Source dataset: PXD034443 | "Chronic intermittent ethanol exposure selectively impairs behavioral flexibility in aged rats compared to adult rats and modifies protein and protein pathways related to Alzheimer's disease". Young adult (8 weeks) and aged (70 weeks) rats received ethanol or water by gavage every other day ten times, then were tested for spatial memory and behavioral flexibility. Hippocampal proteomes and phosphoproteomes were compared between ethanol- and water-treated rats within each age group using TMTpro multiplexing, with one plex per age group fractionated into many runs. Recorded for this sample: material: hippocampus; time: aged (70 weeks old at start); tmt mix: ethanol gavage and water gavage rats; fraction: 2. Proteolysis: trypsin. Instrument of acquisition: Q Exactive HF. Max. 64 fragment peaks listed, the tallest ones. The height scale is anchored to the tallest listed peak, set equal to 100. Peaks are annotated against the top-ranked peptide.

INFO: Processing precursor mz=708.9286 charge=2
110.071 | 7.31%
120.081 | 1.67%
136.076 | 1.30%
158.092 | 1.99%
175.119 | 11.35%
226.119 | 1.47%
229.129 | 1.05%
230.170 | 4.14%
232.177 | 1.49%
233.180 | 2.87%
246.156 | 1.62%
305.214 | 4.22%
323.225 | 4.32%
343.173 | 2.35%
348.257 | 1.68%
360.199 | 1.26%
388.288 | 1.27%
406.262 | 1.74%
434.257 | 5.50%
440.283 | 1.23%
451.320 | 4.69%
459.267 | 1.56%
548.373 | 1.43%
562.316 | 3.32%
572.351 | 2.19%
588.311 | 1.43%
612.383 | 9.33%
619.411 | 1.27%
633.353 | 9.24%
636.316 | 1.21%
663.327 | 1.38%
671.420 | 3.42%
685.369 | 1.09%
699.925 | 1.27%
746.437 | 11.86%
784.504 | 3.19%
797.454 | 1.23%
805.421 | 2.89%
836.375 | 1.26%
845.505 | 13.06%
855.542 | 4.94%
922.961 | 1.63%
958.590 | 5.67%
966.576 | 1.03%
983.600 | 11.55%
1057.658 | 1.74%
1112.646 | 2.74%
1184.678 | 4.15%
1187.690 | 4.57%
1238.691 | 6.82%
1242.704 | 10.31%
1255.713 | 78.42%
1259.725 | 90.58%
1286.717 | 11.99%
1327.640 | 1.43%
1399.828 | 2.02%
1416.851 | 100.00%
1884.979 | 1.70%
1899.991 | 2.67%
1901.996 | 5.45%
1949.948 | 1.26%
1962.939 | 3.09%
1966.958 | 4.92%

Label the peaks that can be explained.
158.092 y(1)-NH3
175.119 y(1)
229.129 y(2)-NH3
246.156 y(2)
305.214 intact tag
343.173 y(3)-NH3
360.199 y(3)
406.262 a(1)
434.257 b(1)
459.267 y(4)
562.316 b(2)
572.351 y(5)
633.353 b(3)
671.420 y(6)
699.925 p-H2O++
746.437 b(4)
784.504 y(7)
845.505 b(5)
855.542 y(8)
958.590 b(6)
966.576 y(9)-NH3
983.600 y(9)
1057.658 b(7)
1416.851 p

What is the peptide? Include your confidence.
* [TMTpro]-EQAIVLVNAR: 99%

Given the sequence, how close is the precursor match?
The calculated m/z equals 708.9283; accordingly, the error equals +0.4 ppm.

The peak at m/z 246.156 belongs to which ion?
The m/z 246.156 peak is y(2), meaning the last 2 residues (AR), charge 1+.

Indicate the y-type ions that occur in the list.
y1, y2, y3, y4, y5, y6, y7, y8 and y9.